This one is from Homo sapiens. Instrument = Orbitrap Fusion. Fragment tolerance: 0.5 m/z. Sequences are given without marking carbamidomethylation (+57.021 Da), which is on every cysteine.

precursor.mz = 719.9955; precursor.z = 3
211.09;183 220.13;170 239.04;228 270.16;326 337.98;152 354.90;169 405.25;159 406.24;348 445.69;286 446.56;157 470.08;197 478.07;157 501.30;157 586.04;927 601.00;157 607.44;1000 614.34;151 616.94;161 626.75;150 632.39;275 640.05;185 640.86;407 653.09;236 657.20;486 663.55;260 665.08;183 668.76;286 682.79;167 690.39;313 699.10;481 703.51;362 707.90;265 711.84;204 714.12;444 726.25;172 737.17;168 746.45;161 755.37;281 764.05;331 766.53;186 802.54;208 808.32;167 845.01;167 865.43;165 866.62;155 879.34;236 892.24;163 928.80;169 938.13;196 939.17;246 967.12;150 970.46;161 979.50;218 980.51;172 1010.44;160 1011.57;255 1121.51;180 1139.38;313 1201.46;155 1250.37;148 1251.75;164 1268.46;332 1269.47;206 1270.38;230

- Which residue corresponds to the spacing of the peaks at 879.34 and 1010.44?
  The separation is 131.10, consistent with methionine (M) at residue mass 131.04.

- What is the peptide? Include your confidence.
  K(+8)M(ox)ADFHK(+8)EEMDDQDK(+8)DK(+8)
Estimated confidence: near certain, 99%

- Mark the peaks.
  270.16 is y2 | 406.24 is y3 | 879.34 is y7 | 1010.44 is y8 | 1139.38 is y9 | 1268.46 is y10 | 845.01 is y13^2 | 938.13 is y15^2 | 1011.57 is y16^2 | 470.08 is b4 | 445.69 is b7^2 | 755.37 is b12^2 | 501.30 is b8-H2O^2 | 726.25 is a6 | 714.12 is p-H2O^3 | 1269.47 is y10+i

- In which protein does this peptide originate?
  Thyroid hormone receptor-associated protein 3 (THRAP3, Q9Y2W1), residues 421 to 437.